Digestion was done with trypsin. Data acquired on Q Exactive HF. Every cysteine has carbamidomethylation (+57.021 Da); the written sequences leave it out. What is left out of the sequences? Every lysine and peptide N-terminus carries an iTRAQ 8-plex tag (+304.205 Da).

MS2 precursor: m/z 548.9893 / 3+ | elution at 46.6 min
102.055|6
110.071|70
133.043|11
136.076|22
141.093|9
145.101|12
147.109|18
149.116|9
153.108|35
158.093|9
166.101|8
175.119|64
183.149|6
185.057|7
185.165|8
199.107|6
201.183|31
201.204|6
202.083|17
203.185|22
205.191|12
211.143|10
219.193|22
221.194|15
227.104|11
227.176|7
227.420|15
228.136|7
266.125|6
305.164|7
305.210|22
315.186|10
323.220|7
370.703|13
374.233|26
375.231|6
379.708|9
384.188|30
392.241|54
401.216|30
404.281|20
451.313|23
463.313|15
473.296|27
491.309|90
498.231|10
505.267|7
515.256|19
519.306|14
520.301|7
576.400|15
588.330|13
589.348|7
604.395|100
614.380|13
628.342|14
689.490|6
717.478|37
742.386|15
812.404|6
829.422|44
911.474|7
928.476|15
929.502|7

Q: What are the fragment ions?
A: 175.119: y1 +R, 401.216: y3 +PE, 515.256: y4 +N, 628.342: y5 +L, 742.386: y6 +N, 829.422: y7 +S, 928.476: y8 +V, 392.241: b1 +S, 491.309: b2 +V, 604.395: b3 +L, 717.478: b4 +L, 158.093: y1-NH3, 384.188: y3-NH3, 498.231: y4-NH3, 812.404: y7-NH3, 911.474: y8-NH3, 473.296: b2-H2O, 463.313: a2, 576.400: a3, 199.107: int. PE-CO, 202.083: int. SN, 227.104: int. PE, 227.176: int. LL, 228.136: int. NL, 102.055: imm E, 305.210: tag ion

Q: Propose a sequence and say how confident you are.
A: SVLLVSNLNPER 99%